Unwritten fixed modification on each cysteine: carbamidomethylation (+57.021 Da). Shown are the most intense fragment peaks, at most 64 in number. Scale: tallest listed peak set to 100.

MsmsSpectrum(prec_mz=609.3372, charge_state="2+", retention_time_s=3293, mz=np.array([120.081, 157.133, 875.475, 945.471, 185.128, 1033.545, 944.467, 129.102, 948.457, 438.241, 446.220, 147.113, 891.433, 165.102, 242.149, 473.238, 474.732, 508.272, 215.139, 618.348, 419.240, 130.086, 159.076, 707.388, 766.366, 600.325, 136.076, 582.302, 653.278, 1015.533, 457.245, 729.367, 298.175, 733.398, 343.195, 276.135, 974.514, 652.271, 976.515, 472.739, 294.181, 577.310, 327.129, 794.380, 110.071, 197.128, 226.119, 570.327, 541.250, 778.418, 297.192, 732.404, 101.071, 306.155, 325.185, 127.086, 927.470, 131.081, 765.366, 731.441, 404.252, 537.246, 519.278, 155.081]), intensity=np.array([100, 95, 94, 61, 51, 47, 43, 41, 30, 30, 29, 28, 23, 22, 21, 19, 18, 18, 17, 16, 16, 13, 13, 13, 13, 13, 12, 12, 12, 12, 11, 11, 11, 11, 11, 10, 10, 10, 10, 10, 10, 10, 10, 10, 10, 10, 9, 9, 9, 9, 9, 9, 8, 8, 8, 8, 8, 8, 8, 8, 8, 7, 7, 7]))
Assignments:
| m/z | ion |
|---|---|
| 147.113 | y1 +K |
| 294.181 | y2 +F |
| 457.245 | y3 +Y |
| 570.327 | y4 +I |
| 707.388 | y5 +H |
| 778.418 | y6 +A |
| 875.475 | y7 +P |
| 438.241 | y7++ |
| 976.515 | y8 +T |
| 1033.545 | y9 +G |
| 185.128 | b2 +AL |
| 242.149 | b3 +G |
| 343.195 | b4 +T |
| 129.102 | y1-H2O |
| 130.086 | y1-NH3 |
| 1015.533 | y9-H2O |
| 508.272 | y9-H2O++ |
| 325.185 | b4-H2O |
| 157.133 | a2 |
| 600.325 | precursor-H2O++ |
| 131.081 | internal GT-CO |
| 159.076 | internal GT |
| 306.155 | internal PAH |
| 419.240 | internal PAHI |
| 582.302 | internal PAHIY |
| 729.367 | internal PAHIYF |
| 110.071 | imm. H |
| 120.081 | imm. F |
| 136.076 | imm. Y |
Possible peptides:
  ALGTPAHIYFK	confident, 99%
Modified residues: none
Elemental formula: C59H88N14O14
Monoisotopic mass: 1216.6604 Da
Mass error: -0.5 ppm
Share of listed intensity explained: 59%
Precursor neutral mass: 1216.660 Da
Likely also present: FQQTM[Oxidation]ILPDNVDKEK (3+), giving b2 276.135, y3 404.252, y4 519.278, y5 618.348, b5 652.271, y8 944.467

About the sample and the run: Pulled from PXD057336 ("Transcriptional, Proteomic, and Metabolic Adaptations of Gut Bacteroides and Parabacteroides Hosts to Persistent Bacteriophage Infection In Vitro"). The peptides come from proteins digested with trypsin. Fragmentation by HCD; spectra measured on Orbitrap Exploris 480.